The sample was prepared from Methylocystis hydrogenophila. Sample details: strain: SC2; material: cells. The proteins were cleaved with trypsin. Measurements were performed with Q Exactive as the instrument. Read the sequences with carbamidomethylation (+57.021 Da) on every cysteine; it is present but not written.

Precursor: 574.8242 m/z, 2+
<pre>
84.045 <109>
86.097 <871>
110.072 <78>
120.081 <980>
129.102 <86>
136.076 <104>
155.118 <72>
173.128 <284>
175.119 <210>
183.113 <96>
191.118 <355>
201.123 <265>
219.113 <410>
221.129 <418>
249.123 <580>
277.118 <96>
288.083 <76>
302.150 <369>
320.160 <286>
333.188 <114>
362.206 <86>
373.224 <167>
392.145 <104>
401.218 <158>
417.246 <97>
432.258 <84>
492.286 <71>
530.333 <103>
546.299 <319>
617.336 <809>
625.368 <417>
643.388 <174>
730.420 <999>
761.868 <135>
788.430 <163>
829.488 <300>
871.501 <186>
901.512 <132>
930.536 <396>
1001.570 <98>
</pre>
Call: FATVLANVTGR (very high)
Modifications: none; Molecular formula: C51H85N15O15; Theoretical neutral mass: 1147.6350 Da; Backbone bonds with an ion: 9 of 10; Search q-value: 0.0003; Residues whose order the peaks leave open: T9-G10
Identified fragments:
| m/z | ion |
|---|---|
| 86.097 | L/I immonium |
| 120.081 | F immonium |
| 173.128 | internal TV-CO |
| 175.119 | y1 |
| 183.113 | internal TV-H2O |
| 191.118 | a2 |
| 201.123 | internal TV |
| 219.113 | b2 |
| 302.150 | b3-H2O |
| 320.160 | b3 |
| 333.188 | y3 |
| 401.218 | b4-H2O |
| 432.258 | y4 |
| 492.286 | y10-H2O²⁺ |
| 546.299 | y5 |
| 617.336 | y6 |
| 730.420 | y7 |
| 829.488 | y8 |
| 930.536 | y9 |
| 1001.570 | y10 |
Looks chimeric with: TFIYPGPNIK [z=2] - b2 249.123, b3 362.206, y6 625.368, y7 788.430, y8 901.512